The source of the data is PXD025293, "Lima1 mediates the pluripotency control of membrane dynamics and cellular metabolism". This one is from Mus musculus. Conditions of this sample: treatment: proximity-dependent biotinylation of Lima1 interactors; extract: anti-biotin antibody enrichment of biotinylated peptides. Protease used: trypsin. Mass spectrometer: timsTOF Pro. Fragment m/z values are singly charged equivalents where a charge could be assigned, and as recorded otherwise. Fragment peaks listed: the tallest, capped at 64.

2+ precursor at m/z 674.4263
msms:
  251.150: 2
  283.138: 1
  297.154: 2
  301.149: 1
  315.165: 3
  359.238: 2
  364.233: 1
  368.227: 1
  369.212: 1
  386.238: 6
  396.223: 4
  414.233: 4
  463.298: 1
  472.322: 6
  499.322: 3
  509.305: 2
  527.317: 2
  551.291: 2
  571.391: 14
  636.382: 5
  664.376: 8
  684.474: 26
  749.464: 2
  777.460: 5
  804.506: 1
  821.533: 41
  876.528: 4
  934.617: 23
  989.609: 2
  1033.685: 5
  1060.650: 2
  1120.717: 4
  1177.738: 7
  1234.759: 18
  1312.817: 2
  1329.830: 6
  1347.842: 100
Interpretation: LGGSVLHLVLALR (prob. 99%)
PTMs: none
Calculated mass: 1346.8398 Da
Matched intensity: 96%
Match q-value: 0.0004
Protein: Ubiquitin-like protein NEDD8 (Nedd8, P29595)
Taxon: Mus musculus
Cleavage: one end was not made by the enzyme
Order not fixed by the main ion series: L12-R13
Peak assignments:
internal LH: 251.15
b4-H2O: 297.15
internal GGSV: 301.15
b4: 315.17
y3: 359.24
internal LHL: 364.23
a5: 386.24
b5-H2O: 396.22
b5: 414.23
internal VLHL: 463.30
y4: 472.32
a6: 499.32
b6-H2O: 509.31
b6: 527.32
y5: 571.39
a7: 636.38
b7: 664.38
y6: 684.47
a8: 749.46
b8: 777.46
y7-NH3: 804.51
y7: 821.53
b9: 876.53
y8: 934.62
b10: 989.61
y9: 1033.69
b11: 1060.65
y10: 1120.72
y11: 1177.74
y12: 1234.76
precursor: 1347.84